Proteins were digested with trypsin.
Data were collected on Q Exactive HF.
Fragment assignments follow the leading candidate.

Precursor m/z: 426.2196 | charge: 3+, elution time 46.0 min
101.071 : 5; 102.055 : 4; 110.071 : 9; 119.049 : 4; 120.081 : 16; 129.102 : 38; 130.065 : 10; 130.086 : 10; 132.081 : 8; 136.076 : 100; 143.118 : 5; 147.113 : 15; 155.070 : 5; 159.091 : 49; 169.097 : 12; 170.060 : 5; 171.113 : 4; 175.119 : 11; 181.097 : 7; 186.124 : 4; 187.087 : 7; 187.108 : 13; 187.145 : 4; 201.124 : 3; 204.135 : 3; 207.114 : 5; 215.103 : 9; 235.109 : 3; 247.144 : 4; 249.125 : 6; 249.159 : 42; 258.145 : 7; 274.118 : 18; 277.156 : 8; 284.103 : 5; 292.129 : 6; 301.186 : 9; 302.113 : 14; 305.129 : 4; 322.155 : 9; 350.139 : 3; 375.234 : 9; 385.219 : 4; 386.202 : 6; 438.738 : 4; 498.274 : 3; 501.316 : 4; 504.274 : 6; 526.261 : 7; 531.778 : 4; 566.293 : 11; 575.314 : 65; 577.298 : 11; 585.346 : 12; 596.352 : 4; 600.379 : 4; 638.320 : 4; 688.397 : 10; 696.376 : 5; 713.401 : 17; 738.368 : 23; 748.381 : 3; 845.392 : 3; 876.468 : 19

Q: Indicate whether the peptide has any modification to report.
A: No modification to report.

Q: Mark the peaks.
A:
y1 147.113
y2 204.135
y3 301.186
y5 585.346
y6 713.401
y7 876.468
y7^2 438.738
y8^2 531.778
b2 215.103
y1-H2O 129.102
y1-NH3 130.086
y2-H2O 186.124
y6-NH3 696.376
a2 187.108
immonium Q 101.071
immonium Y 136.076
immonium W 159.091

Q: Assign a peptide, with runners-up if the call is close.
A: {"VDWYQQRPGK": "firm"}

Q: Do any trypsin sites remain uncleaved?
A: No, none.